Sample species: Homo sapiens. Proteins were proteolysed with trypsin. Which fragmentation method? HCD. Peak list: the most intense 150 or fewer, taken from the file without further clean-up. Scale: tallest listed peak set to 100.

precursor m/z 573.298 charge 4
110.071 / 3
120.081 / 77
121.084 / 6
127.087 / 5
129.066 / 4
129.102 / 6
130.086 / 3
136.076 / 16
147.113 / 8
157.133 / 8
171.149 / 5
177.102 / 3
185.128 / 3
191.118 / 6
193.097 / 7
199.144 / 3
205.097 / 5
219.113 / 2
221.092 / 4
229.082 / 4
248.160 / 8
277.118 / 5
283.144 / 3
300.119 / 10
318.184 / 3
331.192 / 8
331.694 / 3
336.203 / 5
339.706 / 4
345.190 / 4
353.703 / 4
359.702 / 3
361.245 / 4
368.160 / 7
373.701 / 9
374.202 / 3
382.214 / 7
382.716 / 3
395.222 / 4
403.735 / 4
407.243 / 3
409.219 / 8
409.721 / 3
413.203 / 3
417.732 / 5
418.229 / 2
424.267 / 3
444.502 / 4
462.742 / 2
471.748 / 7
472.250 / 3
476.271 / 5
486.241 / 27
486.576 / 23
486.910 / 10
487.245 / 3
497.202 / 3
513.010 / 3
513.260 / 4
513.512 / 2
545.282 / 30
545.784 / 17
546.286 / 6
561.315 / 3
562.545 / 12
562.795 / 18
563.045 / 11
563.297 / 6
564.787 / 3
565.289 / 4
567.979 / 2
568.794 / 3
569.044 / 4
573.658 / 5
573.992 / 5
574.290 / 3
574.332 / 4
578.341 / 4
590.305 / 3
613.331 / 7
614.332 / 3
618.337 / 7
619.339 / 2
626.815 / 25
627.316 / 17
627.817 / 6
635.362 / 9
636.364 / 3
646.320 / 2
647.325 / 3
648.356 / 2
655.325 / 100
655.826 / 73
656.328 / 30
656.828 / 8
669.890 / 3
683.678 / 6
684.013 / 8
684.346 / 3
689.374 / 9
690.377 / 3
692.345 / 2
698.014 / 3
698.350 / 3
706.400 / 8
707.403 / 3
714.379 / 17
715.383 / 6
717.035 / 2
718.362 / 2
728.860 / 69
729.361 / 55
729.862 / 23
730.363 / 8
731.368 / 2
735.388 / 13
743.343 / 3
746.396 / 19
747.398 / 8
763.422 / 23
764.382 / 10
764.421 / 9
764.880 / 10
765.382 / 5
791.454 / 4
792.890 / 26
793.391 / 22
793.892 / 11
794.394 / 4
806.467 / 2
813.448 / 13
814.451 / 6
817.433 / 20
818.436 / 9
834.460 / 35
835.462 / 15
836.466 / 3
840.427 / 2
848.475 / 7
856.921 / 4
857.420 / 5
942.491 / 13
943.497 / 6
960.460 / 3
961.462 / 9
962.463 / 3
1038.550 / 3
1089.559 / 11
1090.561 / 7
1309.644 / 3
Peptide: VVHAK[Carbamyl]GAGAFGYFEVTHDITK, about even; or [Carbamyl]-VVHAKGAGAFGYFEVTHDITK, about even
These differ only in where the modification sits.
Species: Homo sapiens
Measured neutral mass: 2289.163 Da
Annotation (first sequence): y(1) = 147.11 | y(2) = 248.16 | y(3) = 361.25 | y(4) = 476.27 | y(5) = 613.33 | y(6) = 714.38 | y(7) = 813.45 | y(8) = 942.49 | y(8)++ = 471.75 | y(9) = 1089.56 | y(9)++ = 545.28 | y(10)++ = 626.82 | y(11) = 1309.64 | y(11)++ = 655.33 | y(12)++ = 728.86 | y(12)+++ = 486.24 | y(13)++ = 764.38 | y(14)++ = 792.89 | y(16)++ = 856.92 | y(19)+++ = 698.01 | b(2) = 199.14 | b(3) = 336.20 | b(4) = 407.24 | b(5) = 578.34 | b(6) = 635.36 | b(6)++ = 318.18 | b(7) = 706.40 | b(7)++ = 353.70 | b(8) = 763.42 | b(8)++ = 382.21 | b(9) = 834.46 | b(9)++ = 417.73 | b(11) = 1038.55 | y(1)-H2O = 129.10 | y(1)-NH3 = 130.09 | y(8)-H2O++ = 462.74 | y(11)-H2O++ = 646.32 | b(5)-NH3 = 561.32 | b(6)-NH3 = 618.34 | b(7)-NH3 = 689.37 | b(7)-NH3++ = 345.19 | b(8)-NH3 = 746.40 | b(8)-NH3++ = 373.70 | b(9)-NH3 = 817.43 | b(9)-NH3++ = 409.22 | a(2) = 171.15 | a(9) = 806.47 | parent-H2O++++ = 568.79 | parent-NH3++++ = 569.04 | GA internal = 129.07 | FG-CO internal = 177.10 | AF-CO internal = 191.12 | GY-CO internal = 193.10 | FG internal = 205.10 | AF internal = 219.11 | GY internal = 221.09 | FE internal = 277.12 | FGY internal = 368.16 | GYFE internal = 497.20 | immonium H = 110.07 | immonium F = 120.08 | immonium Y = 136.08 | immonium F iso1 = 121.08 | b(8)-NH3++ iso1 = 374.20 | b(8)++ iso1 = 382.72 | b(9)-NH3++ iso1 = 409.72 | y(8)++ iso1 = 472.25 | y(12)+++ iso1 = 486.58 | y(12)+++ iso2 = 486.91 | y(12)+++ iso3 = 487.25 | y(9)++ iso1 = 545.78 | y(9)++ iso2 = 546.29 | y(5) iso1 = 614.33 | b(6)-NH3 iso1 = 619.34 | y(10)++ iso1 = 627.32 | y(10)++ iso2 = 627.82 | b(6) iso1 = 636.36 | y(11)++ iso1 = 655.83 | y(11)++ iso2 = 656.33 | y(11)++ iso3 = 656.83 | b(7)-NH3 iso1 = 690.38 | y(19)+++ iso1 = 698.35 | b(7) iso1 = 707.40 | y(6) iso1 = 715.38 | y(12)++ iso1 = 729.36 | y(12)++ iso2 = 729.86 | y(12)++ iso3 = 730.36 | b(8)-NH3 iso1 = 747.40 | b(8) iso1 = 764.42 | y(13)++ iso1 = 764.88 | y(13)++ iso2 = 765.38 | y(14)++ iso1 = 793.39 | y(14)++ iso2 = 793.89 | y(14)++ iso3 = 794.39 | y(7) iso1 = 814.45 | b(9)-NH3 iso1 = 818.44 | b(9) iso1 = 835.46 | b(9) iso2 = 836.47 | y(16)++ iso1 = 857.42 | y(8) iso1 = 943.50 | y(9) iso1 = 1090.56